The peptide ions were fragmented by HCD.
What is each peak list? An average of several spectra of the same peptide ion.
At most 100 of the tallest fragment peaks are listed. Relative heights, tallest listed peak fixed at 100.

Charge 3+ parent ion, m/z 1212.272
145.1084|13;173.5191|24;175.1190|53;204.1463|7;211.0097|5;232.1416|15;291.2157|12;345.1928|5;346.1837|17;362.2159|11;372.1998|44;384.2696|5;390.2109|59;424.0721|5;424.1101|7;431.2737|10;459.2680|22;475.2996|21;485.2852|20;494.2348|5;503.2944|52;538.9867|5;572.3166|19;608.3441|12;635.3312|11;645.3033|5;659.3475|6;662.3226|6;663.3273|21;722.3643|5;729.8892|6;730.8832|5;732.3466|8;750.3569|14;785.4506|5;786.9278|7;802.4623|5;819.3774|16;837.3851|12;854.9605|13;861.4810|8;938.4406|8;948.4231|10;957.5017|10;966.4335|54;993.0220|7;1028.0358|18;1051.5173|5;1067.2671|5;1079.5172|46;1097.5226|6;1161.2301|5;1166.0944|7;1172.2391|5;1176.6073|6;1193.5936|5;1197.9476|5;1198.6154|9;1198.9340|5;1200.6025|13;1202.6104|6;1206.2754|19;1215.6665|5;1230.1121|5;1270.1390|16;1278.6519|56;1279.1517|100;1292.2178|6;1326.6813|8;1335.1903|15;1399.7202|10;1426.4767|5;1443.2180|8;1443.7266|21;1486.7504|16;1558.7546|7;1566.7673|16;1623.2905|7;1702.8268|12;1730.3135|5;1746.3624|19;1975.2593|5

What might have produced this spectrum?
[iTRAQ4plex]-SGTIC[Carbamidomethyl]SSELPGAFEAAGFHLNEHLYNMIIRR
Chance of being right: 99%

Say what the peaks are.
m/z 175.1190: y1
m/z 802.4623: y6
m/z 1215.6665: y9
m/z 608.3441: y9++
m/z 729.8892: y11++
m/z 854.9605: y13++
m/z 1028.0358: y17++
m/z 1166.0944: y19++
m/z 1230.1121: y21++
m/z 1278.6519: y22++
m/z 1335.1903: y23++
m/z 1399.7202: y24++
m/z 1443.2180: y25++
m/z 1486.7504: y26++
m/z 1566.7673: y27++
m/z 1623.2905: y28++
m/z 232.1416: b1
m/z 390.2109: b3
m/z 503.2944: b4
m/z 663.3273: b5
m/z 750.3569: b6
m/z 837.3851: b7
m/z 966.4335: b8
m/z 1079.5172: b9
m/z 785.4506: y6-NH3
m/z 372.1998: b3-H2O
m/z 485.2852: b4-H2O
m/z 732.3466: b6-H2O
m/z 819.3774: b7-H2O
m/z 948.4231: b8-H2O
m/z 204.1463: a1
m/z 362.2159: a3
m/z 475.2996: a4
m/z 635.3312: a5
m/z 722.3643: a6
m/z 938.4406: a8
m/z 1051.5173: a9
m/z 1206.2754: p-H2O+++
m/z 494.2348: int. HLNE
m/z 145.1084: intact tag
m/z 1279.1517: y22++ iso1
m/z 1443.7266: y25++ iso1

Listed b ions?
b1, b3, b4, b5, b6, b7, b8 and b9.